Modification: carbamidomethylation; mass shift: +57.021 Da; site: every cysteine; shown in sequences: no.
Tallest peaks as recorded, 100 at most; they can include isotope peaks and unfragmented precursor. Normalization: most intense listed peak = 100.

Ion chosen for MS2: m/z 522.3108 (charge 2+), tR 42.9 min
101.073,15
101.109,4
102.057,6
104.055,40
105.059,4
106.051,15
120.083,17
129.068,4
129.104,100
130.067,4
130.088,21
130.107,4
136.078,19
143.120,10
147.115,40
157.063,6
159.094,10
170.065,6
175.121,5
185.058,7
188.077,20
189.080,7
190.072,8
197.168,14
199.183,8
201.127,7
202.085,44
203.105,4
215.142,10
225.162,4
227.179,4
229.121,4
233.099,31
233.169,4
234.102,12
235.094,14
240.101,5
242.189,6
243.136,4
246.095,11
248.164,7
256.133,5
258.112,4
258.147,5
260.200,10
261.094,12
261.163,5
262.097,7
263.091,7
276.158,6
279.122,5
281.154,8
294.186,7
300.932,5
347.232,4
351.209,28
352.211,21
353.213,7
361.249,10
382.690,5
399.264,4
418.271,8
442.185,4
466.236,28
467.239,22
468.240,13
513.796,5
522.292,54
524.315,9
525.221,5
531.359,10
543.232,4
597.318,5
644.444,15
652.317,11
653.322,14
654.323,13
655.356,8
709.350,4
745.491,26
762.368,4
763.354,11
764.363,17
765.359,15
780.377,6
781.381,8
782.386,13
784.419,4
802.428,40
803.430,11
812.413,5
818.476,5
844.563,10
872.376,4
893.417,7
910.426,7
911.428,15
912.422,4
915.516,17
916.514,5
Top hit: KIFMYTLK, 99%
PTMs: none | Bonds covered: 7 of 7 | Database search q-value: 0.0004 | Order not fixed by the main ion series: none
Annotated peaks: 147.115 is y1; 260.200 is y2; 361.249 is y3; 524.315 is y4; 655.356 is y5; 802.428 is y6; 915.516 is y7; 242.189 is b2; 784.419 is b6; 129.104 is y1-H2O; 130.088 is y1-NH3; 225.162 is b2-NH3; 101.109 is a1; 513.796 is precursor-NH3²⁺; 442.185 is internal FMY; 543.232 is internal FMYT; 104.055 is Imm-M; 120.083 is Imm-F; 136.078 is Imm-Y; 105.059 is Imm-M isotope; 130.107 is y1-H2O isotope; 803.430 is y6 isotope; 916.514 is y7 isotope

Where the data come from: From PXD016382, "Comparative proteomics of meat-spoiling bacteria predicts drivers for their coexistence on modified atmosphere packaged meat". The sample: material: bacterial cells; medium: meat simulation medium; time: exponential growth phase. For digestion, trypsin was used. Measured on Q Exactive HF-X (HCD).